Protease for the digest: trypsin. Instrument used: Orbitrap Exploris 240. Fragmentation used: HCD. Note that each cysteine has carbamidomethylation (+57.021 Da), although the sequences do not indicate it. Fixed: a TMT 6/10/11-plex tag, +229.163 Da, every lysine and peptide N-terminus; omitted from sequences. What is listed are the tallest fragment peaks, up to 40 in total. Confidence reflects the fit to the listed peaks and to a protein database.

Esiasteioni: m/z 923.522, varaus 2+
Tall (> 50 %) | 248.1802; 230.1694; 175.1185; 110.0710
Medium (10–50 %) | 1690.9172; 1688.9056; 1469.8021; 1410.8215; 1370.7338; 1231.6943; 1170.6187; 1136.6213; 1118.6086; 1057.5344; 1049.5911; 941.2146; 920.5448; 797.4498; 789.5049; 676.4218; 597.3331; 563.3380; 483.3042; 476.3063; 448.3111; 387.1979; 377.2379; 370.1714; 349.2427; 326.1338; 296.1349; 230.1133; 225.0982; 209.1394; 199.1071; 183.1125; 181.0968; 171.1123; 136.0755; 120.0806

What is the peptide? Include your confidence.
FVSILMESIPLPDR
Confidence: near certain

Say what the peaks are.
120.0806	imm(F)
175.1185	y1
230.1694	tag ion
349.2427	a1
370.1714	y3-NH3
377.2379	b1
387.1979	y3
448.3111	a2
476.3063	b2
563.3380	b3
597.3331	y5
676.4218	b4
789.5049	b5
797.4498	y7
920.5448	b6
1049.5911	b7
1057.5344	y9
1118.6086	b8-H2O
1136.6213	b8
1170.6187	y10
1231.6943	b9-H2O
1370.7338	y12
1469.8021	y13